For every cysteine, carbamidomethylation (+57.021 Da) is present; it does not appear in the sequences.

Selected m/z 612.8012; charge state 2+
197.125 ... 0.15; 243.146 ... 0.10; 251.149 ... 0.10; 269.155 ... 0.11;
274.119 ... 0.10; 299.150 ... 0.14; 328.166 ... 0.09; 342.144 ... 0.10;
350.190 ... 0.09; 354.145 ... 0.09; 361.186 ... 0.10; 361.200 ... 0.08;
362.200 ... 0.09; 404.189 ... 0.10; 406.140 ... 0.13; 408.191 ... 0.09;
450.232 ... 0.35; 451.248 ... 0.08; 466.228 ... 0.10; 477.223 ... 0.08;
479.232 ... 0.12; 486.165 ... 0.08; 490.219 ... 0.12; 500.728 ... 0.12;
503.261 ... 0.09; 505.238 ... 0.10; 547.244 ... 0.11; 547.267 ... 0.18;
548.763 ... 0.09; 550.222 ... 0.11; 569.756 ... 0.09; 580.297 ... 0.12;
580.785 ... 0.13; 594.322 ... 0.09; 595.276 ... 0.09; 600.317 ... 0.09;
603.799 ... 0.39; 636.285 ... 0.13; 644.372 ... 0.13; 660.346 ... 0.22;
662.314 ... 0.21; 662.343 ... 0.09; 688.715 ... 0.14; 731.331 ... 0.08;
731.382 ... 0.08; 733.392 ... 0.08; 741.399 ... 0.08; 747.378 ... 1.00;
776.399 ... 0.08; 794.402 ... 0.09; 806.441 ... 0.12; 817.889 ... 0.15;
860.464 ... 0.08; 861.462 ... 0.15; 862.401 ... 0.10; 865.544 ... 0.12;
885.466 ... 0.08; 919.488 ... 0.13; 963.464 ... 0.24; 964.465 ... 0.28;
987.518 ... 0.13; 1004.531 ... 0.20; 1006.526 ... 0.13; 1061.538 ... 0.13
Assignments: 747.378 (y6+), 603.799 (prec-H2O++), 660.346 (y5+), 1004.531 (y9+), 547.267 (y4+), 1061.538 (y10+), 547.244 (b6-H2O+), 361.200 (y2+), 731.382 (b8-H2O+), 860.464 (y7+)
Top candidate: YGSGLSLADWR
Match probability: 0.99
Modifications: none
Error: -4.6 ppm
Intensity explained: 28%
Protein: Uncharacterized lipoprotein YddW, UPF0748 family (SAMN05444388_106142, A0A1M5Q0T9)
Residues: 221-231

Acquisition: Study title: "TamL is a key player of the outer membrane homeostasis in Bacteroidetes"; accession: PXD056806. Sample: Flavobacterium johnsoniae. Experimental condition: medium: CYE medium. Digestion enzyme: trypsin. What were the spectra measured on? timsTOF Pro.